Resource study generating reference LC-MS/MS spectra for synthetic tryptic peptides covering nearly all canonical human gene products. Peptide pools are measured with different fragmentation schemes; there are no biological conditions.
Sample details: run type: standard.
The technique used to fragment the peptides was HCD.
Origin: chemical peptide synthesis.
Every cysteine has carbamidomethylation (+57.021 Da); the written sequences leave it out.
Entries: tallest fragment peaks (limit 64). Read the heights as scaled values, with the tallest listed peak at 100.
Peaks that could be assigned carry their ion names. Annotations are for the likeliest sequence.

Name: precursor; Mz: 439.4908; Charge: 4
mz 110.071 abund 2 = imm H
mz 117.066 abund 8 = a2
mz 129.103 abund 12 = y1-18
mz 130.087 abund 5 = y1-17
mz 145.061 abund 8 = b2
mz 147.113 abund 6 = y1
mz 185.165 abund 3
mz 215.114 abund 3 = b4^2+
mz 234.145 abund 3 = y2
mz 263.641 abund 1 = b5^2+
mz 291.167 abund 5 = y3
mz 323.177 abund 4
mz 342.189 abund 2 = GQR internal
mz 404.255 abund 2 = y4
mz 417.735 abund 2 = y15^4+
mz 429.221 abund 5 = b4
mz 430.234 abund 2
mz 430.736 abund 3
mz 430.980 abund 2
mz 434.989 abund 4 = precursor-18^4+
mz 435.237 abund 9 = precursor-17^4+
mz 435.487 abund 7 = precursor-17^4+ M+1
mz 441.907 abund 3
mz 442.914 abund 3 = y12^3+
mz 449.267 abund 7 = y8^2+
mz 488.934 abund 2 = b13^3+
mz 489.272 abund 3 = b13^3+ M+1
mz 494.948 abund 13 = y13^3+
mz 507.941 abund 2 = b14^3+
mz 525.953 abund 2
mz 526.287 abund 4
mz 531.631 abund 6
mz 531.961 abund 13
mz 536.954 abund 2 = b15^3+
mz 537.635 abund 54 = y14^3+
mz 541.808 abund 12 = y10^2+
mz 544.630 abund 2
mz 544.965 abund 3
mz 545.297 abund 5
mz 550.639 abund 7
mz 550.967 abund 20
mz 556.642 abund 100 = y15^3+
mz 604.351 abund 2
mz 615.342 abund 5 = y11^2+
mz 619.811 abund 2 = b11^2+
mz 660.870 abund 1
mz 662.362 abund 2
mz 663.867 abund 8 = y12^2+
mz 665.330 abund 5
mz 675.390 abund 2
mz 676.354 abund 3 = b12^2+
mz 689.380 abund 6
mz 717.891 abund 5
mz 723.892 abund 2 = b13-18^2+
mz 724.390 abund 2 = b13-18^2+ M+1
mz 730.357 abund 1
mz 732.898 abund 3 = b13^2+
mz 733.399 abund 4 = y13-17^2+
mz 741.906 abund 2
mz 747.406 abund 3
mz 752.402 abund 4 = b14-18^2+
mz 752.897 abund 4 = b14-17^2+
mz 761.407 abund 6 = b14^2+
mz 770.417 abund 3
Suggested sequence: SGQRPFGQHRSLLGSK
Est. probability: 99%
PTMs: none
Chemical formula: C75H123N27O22
Error: +0.3 ppm
Bond coverage: 12 of 15
Neutral mass: 1753.934 Da